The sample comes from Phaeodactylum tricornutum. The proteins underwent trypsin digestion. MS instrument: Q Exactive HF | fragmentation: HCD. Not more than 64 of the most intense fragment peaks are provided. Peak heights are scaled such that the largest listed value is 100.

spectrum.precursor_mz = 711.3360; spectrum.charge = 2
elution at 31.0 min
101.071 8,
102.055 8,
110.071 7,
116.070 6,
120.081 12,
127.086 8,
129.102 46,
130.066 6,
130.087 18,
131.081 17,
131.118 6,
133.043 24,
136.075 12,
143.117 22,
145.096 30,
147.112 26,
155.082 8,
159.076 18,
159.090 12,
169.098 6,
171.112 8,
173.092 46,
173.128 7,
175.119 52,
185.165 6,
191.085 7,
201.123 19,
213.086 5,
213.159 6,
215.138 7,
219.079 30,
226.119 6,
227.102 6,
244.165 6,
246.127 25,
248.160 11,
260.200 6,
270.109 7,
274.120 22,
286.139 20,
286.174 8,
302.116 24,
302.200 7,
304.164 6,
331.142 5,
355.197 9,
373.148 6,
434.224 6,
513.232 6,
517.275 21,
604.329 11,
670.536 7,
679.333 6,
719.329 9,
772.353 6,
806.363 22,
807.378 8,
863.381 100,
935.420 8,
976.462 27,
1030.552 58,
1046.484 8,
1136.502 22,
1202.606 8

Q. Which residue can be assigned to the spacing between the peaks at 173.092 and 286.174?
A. The residue matching the gap of 113.082 is leucine or isoleucine (L/I), residue mass 113.084.

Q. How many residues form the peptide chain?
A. 13 residues.

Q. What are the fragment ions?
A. y1 +R at 175.119, y4 +EVN at 517.275, y6 +SD at 719.329, y7 +S at 806.363, y8 +G at 863.381, y9 +L at 976.462, y10 +C(+57.02) at 1136.502, b2 +TA at 173.092, b3 +L at 286.174, b2-H2O at 155.082, b8-H2O at 772.353, a2 at 145.096, int(C(+57.02)LG) at 331.142, immonium E at 102.055, immonium C(cam) at 133.043

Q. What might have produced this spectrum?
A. TALC(+57.02)LGSSDEVNR (0.99)

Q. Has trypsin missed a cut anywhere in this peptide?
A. Missed sites: 0.

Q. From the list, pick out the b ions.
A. b2 and b3.